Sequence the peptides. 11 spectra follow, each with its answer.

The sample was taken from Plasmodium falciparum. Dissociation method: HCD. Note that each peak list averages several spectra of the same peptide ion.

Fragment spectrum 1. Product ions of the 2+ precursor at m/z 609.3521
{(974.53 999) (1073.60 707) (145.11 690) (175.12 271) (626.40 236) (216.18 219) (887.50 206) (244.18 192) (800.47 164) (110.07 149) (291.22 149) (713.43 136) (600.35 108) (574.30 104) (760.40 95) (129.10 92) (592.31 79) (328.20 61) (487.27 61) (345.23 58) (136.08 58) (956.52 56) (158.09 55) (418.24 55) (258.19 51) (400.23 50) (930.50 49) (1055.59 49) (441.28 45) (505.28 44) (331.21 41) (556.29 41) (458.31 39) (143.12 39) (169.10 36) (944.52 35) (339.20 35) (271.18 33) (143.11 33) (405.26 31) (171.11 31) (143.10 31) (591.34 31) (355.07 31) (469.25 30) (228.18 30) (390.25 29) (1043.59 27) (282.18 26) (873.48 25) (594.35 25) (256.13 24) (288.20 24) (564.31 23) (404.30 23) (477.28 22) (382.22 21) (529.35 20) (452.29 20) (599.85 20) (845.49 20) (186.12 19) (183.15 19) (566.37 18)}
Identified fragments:
ion	m/z
int(LG-28)	143.12
cleaved tag	145.11
y1-17	158.09
int(PA)	169.10
int(LG)	171.11
y1	175.12
a1	216.18
b1	244.18
int(SPA)	256.13
y2-17	271.18
int(PAL)	282.18
y2	288.20
y3-17	328.20
b2	331.21
int(PALG)	339.20
y3	345.23
a3	390.25
b3-18	400.23
b3	418.24
y4-17	441.28
int(PALGI)	452.29
y4	458.31
a4	477.28
b4-18	487.27
b4	505.28
y5	529.35
a5	564.31
b5-18	574.30
b5	592.31
precursor-18^2	600.35
y6	626.40
y7	713.43
b7	760.40
y8	800.47
a8	845.49
b8	873.48
y9	887.50
b9	930.50
y10-18	956.52
y10	974.53
b10	1043.59
Suggested sequence: (itraq4)-VSSSSPALGIR
How sure: 0.99
Elemental formula: C49[13C]3H92N15[15N]O17; Monoisotopic mass: 1216.6897 Da

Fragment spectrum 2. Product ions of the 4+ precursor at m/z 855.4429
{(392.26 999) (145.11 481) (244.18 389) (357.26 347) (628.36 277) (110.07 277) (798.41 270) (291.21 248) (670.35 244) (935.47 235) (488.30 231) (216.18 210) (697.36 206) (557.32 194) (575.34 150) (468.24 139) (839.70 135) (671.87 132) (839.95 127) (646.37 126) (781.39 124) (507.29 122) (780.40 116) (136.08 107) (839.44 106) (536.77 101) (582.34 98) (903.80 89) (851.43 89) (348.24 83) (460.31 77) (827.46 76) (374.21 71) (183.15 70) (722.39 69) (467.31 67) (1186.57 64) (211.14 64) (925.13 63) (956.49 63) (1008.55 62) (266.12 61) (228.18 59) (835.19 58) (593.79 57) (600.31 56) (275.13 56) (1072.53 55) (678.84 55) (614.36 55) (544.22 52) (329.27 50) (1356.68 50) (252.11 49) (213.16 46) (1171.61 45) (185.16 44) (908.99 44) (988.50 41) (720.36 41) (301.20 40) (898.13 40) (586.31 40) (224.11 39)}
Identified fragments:
ion	m/z
H immonium	110.07
Y immonium	136.08
cleaved tag	145.11
int(PI-28)	183.15
int(PI)	211.14
a1	216.18
int(NH-28)	224.11
b1	244.18
int(NH)	252.11
int(HQ)	266.12
int(HH)	275.13
y1	291.21
a2	329.27
b2	357.26
int(PIY)	374.21
y2	392.26
a3	460.31
int(PPK(itraq4))	467.31
y6^2	468.24
b3	488.30
y3	507.29
y7^2	536.77
int(HQYD)	544.22
b4-18	557.32
b4	575.34
int(PPK(itraq4)D)	582.34
y8^2	593.79
int(PK(itraq4)DD)	600.31
b9^2	614.36
b5-18	628.36
b5	646.37
y4	670.35
b10^2	671.87
y10^2	678.84
int(PPK(itraq4)DD)	697.36
b11^2	722.39
y5-18	780.40
y5-17	781.39
y5	798.41
b13^2	827.46
precursor-64^4	839.44
precursor-64^4 iso1	839.70
precursor-64^4 iso2	839.95
b14^2	908.99
y21^3	925.13
y6	935.47
y15-64^2	956.49
y15^2	988.50
y7	1072.53
y8	1186.57
y10	1356.68
Suggested sequence: (itraq4)-VIMSAPPK(itraq4)DDTPIYVM(ox)GINHHQYDTK(itraq4)
How sure: 0.99
Elemental formula: C144[13C]9H240N37[15N]3O44S2; Monoisotopic mass: 3417.7427 Da

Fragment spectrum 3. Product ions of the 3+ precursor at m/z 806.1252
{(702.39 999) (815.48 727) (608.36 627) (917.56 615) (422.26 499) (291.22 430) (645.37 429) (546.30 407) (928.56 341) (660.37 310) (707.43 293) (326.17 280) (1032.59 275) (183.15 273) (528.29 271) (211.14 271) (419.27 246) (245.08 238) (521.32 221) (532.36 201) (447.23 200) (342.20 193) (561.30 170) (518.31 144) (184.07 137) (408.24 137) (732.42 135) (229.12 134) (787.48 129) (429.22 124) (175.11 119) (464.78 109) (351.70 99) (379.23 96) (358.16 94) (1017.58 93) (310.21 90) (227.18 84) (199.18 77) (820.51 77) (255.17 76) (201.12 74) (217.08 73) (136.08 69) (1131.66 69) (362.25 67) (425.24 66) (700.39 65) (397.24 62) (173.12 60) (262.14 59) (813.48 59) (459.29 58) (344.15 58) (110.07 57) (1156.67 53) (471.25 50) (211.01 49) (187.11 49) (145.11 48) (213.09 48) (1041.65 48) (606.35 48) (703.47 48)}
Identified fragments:
ion	m/z
cleaved tag	145.11
int(PL-28)	183.15
int(SV)	187.11
int(IL-28)	199.18
int(LD-28)	201.12
int(PL)	211.14
int(DP)	213.09
int(DE-28)	217.08
int(IL)	227.18
int(LD)	229.12
int(DE)	245.08
y1	291.22
int(PLV)	310.21
int(DPL)	326.17
int(LLD)	342.20
int(DEV)	344.15
int(LDE)	358.16
int(PLVS)	397.24
y2	422.26
int(VDPL)	425.24
b3-18	429.22
b3	447.23
y7^2	459.29
int(LLDE)	471.25
a4	518.31
y3	521.32
b4-18	528.29
b4	546.30
y4	608.36
b5	645.37
b6	702.39
y5	707.43
a7	787.48
b7	815.48
y6	820.51
y7	917.56
b8	928.56
y8	1032.59
b9	1041.65
y9	1131.66
b10	1156.67
Suggested sequence: (itraq4)-TNSVVGILLDEVDPLVSVMK(itraq4)
How sure: 0.99
Elemental formula: C102[13C]6H186N24[15N]2O33S; Monoisotopic mass: 2415.3538 Da

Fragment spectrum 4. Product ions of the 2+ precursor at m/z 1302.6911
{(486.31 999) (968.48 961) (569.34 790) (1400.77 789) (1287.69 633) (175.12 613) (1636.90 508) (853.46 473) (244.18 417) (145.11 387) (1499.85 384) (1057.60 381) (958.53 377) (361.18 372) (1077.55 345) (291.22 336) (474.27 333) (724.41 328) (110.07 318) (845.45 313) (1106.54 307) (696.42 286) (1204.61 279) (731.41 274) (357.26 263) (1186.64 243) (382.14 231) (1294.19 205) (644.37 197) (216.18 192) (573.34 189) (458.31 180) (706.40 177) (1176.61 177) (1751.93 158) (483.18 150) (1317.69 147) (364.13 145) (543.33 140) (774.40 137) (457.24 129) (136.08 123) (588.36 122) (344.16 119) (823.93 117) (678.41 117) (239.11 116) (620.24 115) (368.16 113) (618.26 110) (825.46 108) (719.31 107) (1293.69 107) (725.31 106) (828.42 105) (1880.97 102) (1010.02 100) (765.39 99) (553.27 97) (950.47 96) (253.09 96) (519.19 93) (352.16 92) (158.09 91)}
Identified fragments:
ion	m/z
H immonium	110.07
cleaved tag	145.11
y1-17	158.09
y1	175.12
a1	216.18
int(TH)	239.11
b1	244.18
int(DH)	253.09
y3-17	344.16
int(DHV)	352.16
b2	357.26
y3	361.18
int(HED-18)	364.13
int(ETH)	368.16
int(HED)	382.14
y4-17	457.24
a3	458.31
y4	474.27
int(THED)	483.18
b3	486.31
int(HEDH)	519.19
b4-18	569.34
y5	573.34
y6	644.37
a5	696.42
b5-18	706.40
b5	724.41
y7	731.41
b12-18^2	765.39
b12^2	774.40
b13^2	823.93
a6	825.46
y8-17	828.42
y8	845.45
b6	853.46
b7-18	950.47
y9	958.53
b7	968.48
y10	1057.60
a9	1176.61
y11	1186.64
b9	1204.61
y12	1287.69
precursor-18^2	1293.69
precursor-17^2	1294.19
b10	1317.69
y13	1400.77
y14	1499.85
y15	1636.90
y16	1751.93
y17	1880.97
Suggested sequence: (itraq4)-VLETHEDHVITEVLNSAVIGER
How sure: 0.99
Elemental formula: C110[13C]3H186N31[15N]O38; Monoisotopic mass: 2603.3677 Da

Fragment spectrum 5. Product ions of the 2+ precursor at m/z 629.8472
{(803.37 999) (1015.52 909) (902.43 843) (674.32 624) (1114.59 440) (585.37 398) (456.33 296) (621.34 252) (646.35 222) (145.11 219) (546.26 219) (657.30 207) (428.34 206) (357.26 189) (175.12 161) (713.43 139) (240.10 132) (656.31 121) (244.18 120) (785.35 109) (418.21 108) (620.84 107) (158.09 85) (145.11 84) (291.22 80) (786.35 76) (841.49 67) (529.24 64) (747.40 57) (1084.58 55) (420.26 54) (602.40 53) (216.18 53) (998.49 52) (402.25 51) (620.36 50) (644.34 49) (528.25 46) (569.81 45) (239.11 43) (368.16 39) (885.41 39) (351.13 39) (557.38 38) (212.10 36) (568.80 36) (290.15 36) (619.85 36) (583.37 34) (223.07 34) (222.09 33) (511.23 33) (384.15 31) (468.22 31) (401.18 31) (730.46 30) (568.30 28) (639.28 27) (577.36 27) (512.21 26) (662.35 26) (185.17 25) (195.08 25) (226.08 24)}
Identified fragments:
ion	m/z
cleaved tag	145.11
y1-17	158.09
y1	175.12
a1	216.18
b1	244.18
y2	290.15
b2	357.26
y3-17	401.18
y3	418.21
a3	428.34
b3	456.33
y4-18	528.25
y4-17	529.24
y4	546.26
a4	557.38
b4	585.37
precursor-18^2	620.84
precursor-17^2	621.34
y5-18	656.31
y5-17	657.30
y5	674.32
b5	713.43
y6-18	785.35
y6-17	786.35
y6	803.37
b6	841.49
y7-17	885.41
y7	902.43
y8-17	998.49
y8	1015.52
b8	1084.58
Suggested sequence: (itraq4)-VLVEQQQDR
How sure: 0.99
Elemental formula: C50[13C]3H91N16[15N]O18; Monoisotopic mass: 1257.6799 Da

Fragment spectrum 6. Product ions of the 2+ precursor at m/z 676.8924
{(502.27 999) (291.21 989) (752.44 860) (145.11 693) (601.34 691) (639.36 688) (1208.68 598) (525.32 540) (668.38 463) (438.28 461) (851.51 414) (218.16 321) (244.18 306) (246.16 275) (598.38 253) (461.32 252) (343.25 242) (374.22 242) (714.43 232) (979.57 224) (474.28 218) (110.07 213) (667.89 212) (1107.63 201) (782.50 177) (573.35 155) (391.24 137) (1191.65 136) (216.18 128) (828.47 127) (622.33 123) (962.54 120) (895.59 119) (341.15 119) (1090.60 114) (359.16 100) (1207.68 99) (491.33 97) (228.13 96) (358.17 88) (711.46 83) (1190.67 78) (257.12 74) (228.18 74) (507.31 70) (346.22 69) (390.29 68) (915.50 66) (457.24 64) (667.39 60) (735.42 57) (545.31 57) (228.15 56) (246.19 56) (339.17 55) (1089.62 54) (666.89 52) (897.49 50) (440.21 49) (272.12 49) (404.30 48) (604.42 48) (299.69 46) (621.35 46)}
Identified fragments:
ion	m/z
cleaved tag	145.11
a1	218.16
int(QV)	228.13
b1	246.16
int(QQ)	257.12
y1	291.21
a2	346.22
b2	374.22
y2	438.28
a3	474.28
b3	502.27
y3-18	507.31
y3	525.32
y8-18^2	545.31
a4	573.35
b4	601.34
y4-18	621.35
y4-17	622.33
y4	639.36
precursor-18^2	667.89
precursor-17^2	668.38
b5	714.43
y5-17	735.42
y5	752.44
b6	828.47
y6	851.51
b7-18	897.49
b7	915.50
y7-17	962.54
y7	979.57
y8-18	1089.62
y8-17	1090.60
y8	1107.63
Suggested sequence: (itraq4)-TQQVLNSFK(itraq4)
How sure: 0.99
Elemental formula: C55[13C]6H101N15[15N]2O17; Monoisotopic mass: 1351.7703 Da

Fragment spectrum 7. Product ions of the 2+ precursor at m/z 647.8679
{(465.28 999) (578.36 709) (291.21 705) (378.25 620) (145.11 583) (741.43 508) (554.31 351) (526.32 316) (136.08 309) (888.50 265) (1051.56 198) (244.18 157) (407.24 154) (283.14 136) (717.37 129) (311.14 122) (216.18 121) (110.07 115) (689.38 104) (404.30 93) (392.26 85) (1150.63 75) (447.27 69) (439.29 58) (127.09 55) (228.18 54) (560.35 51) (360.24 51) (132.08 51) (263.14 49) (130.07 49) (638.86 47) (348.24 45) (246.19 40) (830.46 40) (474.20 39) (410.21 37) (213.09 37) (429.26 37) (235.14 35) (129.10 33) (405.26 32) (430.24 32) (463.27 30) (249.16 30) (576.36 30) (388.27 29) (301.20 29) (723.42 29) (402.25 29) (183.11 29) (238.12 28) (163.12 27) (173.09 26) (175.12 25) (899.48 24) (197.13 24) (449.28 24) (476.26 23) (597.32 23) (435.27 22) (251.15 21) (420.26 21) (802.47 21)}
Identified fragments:
ion	m/z
Y immonium	136.08
cleaved tag	145.11
a1	216.18
b1	244.18
int(YF-28)	283.14
y1	291.21
int(YF)	311.14
y2-18	360.24
y2	378.25
b2	407.24
y3-18	447.27
y3	465.28
int(YFY)	474.20
a3	526.32
b3	554.31
y4-18	560.35
y4	578.36
precursor-18^2	638.86
a4	689.38
b4	717.37
y5-18	723.42
y5	741.43
a5	802.47
b5	830.46
y6	888.50
b6-18	899.48
y7	1051.56
Suggested sequence: (itraq4)-VYFYLSSK(itraq4)
How sure: 0.99
Elemental formula: C58[13C]6H95N11[15N]2O15; Monoisotopic mass: 1293.7213 Da

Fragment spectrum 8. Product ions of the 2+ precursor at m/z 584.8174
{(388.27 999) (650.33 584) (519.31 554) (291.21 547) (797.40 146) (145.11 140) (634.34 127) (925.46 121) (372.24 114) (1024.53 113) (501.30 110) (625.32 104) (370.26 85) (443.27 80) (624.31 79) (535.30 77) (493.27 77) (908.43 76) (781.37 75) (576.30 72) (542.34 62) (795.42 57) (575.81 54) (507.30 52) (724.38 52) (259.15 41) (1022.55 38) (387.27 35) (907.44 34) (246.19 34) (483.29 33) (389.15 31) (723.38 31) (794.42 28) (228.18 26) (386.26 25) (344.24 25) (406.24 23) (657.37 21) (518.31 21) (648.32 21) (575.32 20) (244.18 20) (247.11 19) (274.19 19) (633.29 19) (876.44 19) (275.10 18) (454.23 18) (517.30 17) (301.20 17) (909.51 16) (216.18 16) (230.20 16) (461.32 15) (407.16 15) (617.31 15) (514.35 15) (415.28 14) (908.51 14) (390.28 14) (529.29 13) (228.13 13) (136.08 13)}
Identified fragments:
ion	m/z
Y immonium	136.08
cleaved tag	145.11
a1	216.18
b1	244.18
y1-17	274.19
y1	291.21
a2	344.24
y2-18	370.26
b2	372.24
y2	388.27
int(QYD)	407.16
y6-18^2	454.23
y3-18	501.30
a3	507.30
y3	519.31
b3	535.30
precursor-18^2	575.81
precursor-17^2	576.30
y4-17	617.31
b4-17	633.29
y4	634.34
b4	650.33
b5	781.37
y5	797.40
y6-17	908.43
y6	925.46
Suggested sequence: (itraq4)-VQYDMPK(itraq4)
How sure: 0.99
Elemental formula: C47[13C]6H85N11[15N]2O14S; Monoisotopic mass: 1167.6202 Da

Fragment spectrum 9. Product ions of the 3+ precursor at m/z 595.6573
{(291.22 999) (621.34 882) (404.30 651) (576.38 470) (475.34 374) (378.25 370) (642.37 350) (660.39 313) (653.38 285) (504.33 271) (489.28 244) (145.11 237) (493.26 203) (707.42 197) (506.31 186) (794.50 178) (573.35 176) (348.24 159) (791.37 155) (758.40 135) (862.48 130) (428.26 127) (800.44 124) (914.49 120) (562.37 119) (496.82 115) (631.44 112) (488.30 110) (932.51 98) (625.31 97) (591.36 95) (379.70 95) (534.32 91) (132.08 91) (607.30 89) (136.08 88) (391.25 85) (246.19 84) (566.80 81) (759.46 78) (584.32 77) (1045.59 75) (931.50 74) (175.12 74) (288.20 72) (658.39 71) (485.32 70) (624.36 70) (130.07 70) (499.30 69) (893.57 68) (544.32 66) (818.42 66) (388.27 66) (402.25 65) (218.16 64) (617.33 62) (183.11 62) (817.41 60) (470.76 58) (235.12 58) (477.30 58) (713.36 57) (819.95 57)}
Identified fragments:
ion	m/z
cleaved tag	145.11
a1	218.16
y1	291.22
y2	378.25
b5^2	379.70
b3-18	488.30
y3-17	489.28
b7^2	493.26
b3	506.31
b8^2	566.80
b4	621.34
y4	653.38
b5	758.40
y5	800.44
y6	914.49
Suggested sequence: (itraq4)-TFIDHLNFFQSK(itraq4)
How sure: 0.99
Elemental formula: C79[13C]6H125N19[15N]2O21; Monoisotopic mass: 1783.9501 Da

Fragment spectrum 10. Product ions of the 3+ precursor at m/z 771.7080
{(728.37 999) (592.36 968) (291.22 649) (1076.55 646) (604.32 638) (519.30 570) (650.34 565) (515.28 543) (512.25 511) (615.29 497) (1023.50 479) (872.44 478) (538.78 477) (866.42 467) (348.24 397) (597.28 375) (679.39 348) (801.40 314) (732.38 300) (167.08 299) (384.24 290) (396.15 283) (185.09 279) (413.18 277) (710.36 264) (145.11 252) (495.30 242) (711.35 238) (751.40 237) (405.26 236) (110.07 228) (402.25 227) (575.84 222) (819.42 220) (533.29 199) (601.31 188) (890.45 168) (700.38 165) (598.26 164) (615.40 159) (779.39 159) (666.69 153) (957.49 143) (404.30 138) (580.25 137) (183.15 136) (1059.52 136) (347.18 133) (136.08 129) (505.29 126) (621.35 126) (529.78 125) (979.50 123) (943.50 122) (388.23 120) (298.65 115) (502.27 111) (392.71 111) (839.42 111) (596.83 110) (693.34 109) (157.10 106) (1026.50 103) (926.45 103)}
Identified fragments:
ion	m/z
cleaved tag	145.11
int(AP(ox)-28)	157.10
int(AP(ox))	185.09
y1	291.22
y2	348.24
b3-18	384.24
b3	402.25
y3	495.30
a4	505.29
y8^2	512.25
b4-18	515.28
b4	533.29
y4	592.36
b5	604.32
y5	679.39
b6	732.38
b7-18	801.40
b7	819.42
y6	839.42
b8-18	872.44
b8	890.45
y7	926.45
y8	1023.50
Suggested sequence: (itraq4)-VASMAQSAP(ox)SEAPSC(cam)SPFGK(itraq4)
How sure: 0.99
Elemental formula: C92[13C]6H157N25[15N]2O33S2; Monoisotopic mass: 2312.1021 Da

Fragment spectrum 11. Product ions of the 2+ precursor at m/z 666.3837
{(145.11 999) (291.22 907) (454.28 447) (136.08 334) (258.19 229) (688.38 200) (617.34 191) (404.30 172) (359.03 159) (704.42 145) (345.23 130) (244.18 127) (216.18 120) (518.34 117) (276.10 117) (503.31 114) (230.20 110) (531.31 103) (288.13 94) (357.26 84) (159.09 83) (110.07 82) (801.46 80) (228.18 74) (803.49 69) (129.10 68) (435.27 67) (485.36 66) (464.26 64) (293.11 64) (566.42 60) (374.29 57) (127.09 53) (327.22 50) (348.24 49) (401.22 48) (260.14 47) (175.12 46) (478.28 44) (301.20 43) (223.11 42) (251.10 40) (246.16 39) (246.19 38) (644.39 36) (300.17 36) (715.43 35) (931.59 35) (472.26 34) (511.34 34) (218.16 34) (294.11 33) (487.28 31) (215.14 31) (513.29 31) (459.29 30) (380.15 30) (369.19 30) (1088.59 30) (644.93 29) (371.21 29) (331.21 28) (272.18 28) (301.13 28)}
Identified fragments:
ion	m/z
Y immonium	136.08
cleaved tag	145.11
W immonium	159.09
a1	216.18
b1	244.18
int(TW-28)	260.14
int(WL-28)	272.18
int(TW)	288.13
y1	291.22
int(WL)	300.17
b2-18	327.22
b2	345.23
int(WLA)	371.21
int(TWL)	401.22
y2	454.28
int(TWLA)	472.26
a3	503.31
b3-18	513.29
b3	531.31
y3	617.34
b4	644.39
y4	688.38
b5	715.43
y5	801.46
y7	1088.59
Suggested sequence: (itraq4)-VTWLAYYK(itraq4)
How sure: 0.99
Elemental formula: C61[13C]6H98N12[15N]2O14; Monoisotopic mass: 1330.7529 Da